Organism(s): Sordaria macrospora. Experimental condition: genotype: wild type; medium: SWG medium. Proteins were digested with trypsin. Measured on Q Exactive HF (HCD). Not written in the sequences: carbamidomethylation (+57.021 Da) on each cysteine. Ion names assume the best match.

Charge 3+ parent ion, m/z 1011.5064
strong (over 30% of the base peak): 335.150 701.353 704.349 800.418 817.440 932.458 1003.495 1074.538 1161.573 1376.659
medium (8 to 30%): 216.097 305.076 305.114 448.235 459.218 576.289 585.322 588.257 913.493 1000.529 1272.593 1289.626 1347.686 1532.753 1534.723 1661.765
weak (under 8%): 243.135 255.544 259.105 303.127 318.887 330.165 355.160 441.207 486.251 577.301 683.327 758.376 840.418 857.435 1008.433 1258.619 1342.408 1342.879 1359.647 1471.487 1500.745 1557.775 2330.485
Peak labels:
- 335.150: y(2) +CR
- 448.235: y(3) +I
- 576.289: y(4) +Q
- 704.349: y(5) +Q
- 817.440: y(6) +I
- 932.458: y(7) +D
- 1003.495: y(8) +A
- 1074.538: y(9) +A
- 1161.573: y(10) +S
- 1289.626: y(11) +Q
- 1376.659: y(12) +S
- 1532.753: y(14) +GV
- 1661.765: y(15) +E
- 216.097: b(2) +SQ
- 459.218: b(4) +KD
- 588.257: b(5) +E
- 701.353: b(6) +L
- 800.418: b(7) +V
- 913.493: b(8) +L
- 1000.529: b(9) +S
- 1258.619: b(12) +GNS
- 1500.745: b(14) +LE
- 1557.775: b(15) +G
- 1272.593: y(11)-NH3
- 1359.647: y(12)-NH3
- 758.376: y(14)-NH3^2+
- 441.207: b(4)-H2O
- 683.327: b(6)-H2O
- 577.301: b(11)-H2O^2+
- 243.135: int(EL)
- 259.105: int(SGN)
- 303.127: int(SQS)
- 330.165: int(SLE)
- 486.251: int(KDEL)
Sequence: SQKDELVLSGNSLEGVSQSAADIQQICR
Confidence: very strong
Monoisotopic mass: 3031.4880 Da
Intensity explained: 88%
Bond coverage: 22 of 27
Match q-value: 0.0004
Precursor neutral mass: 3031.497 Da
Order not shown by the fragments: S1-Q2, K3-D4, G10-S12, C27-R28